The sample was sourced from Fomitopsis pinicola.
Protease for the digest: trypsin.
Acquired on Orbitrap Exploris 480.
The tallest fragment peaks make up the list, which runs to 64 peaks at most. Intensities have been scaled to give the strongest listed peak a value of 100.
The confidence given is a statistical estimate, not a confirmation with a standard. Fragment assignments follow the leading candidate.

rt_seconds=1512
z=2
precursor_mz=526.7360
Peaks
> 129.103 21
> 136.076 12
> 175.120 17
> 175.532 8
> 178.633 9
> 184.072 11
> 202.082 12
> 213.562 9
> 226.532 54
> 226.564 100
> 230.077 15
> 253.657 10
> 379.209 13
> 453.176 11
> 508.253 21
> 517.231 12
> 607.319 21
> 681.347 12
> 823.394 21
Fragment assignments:
y1 175.120
a2 202.082
b2 230.077
y3 379.209
y4 508.253
y5 607.319
y7 823.394
Proposed peptide: NDSEVEGFR
P(correct): 0.99
PTMs: none
Chemical formula: C43H65N13O18
Theoretical neutral mass: 1051.4571 Da
Precursor error: +0.4 ppm
Cleavages seen: 5 of 8
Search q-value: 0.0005
Observed mass: 1051.457 Da
Residues whose order the peaks leave open: N1-D2, S3-E4, G7-F8